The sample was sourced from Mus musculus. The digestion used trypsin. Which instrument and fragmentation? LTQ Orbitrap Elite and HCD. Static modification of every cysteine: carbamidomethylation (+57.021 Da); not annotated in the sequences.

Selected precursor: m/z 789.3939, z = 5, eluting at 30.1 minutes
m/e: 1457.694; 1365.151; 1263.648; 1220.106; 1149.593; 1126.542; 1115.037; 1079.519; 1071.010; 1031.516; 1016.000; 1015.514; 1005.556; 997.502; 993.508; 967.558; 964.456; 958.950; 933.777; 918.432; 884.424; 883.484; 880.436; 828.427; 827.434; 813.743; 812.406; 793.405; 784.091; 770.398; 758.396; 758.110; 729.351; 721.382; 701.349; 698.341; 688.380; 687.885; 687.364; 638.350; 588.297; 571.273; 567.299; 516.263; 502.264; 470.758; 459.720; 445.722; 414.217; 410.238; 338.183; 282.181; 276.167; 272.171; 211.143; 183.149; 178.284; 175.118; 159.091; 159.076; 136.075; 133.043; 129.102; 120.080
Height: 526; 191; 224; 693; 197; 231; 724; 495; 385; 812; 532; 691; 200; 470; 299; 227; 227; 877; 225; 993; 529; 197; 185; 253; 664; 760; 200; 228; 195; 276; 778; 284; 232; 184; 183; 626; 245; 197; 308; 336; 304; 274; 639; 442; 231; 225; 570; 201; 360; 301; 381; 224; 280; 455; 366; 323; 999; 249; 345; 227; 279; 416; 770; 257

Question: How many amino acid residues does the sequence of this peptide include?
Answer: Residues: 36.

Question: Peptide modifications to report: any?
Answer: The answer is no.

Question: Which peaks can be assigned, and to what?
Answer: 918.432 b9; 958.950 y16 2+; 1031.516 b10; 758.396 b8; 129.102 a2; 813.743 y21 3+; 1115.037 y19 2+; 1220.106 y21 2+; 567.299 y5; 698.341 y6; 459.720 b9 2+; 884.424 y7; 1457.694 y12; 1079.519 y18 2+; 997.502 y8; 272.171 y2; 516.263 b10 2+; 133.043 imm(C(cam)); 1071.010 y18-NH3 2+; 211.143 PL internal; 159.091 imm(W); 183.149 PL-CO internal; 687.364 b7; 588.297 b6; 410.238 PLAQ internal; 136.075 imm(Y); 571.273 b6-NH3; 175.118 y1; 729.351 y12 2+; 1126.542 y9; 793.405 y13 2+; 159.076 AS internal; 933.777 y25 3+; 282.181 PLA internal

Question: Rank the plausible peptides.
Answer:
1. VGSKSEVACLLASSDPLAQISEDKPYAELWMGTHPR [99%]

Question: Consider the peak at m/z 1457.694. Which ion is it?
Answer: At m/z 1457.694 the ion is y12, which denotes the last 12 residues (PYAELWMGTHPR), charge 1+.

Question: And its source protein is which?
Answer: Mannose-6-phosphate isomerase (Mpi, Q924M7), residues 21 to 56.

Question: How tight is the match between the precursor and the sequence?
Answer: The m/z should be 789.3931 in theory, so the error is +1.0 ppm.

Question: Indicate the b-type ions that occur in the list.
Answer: b6, b7, b8, b9 and b10.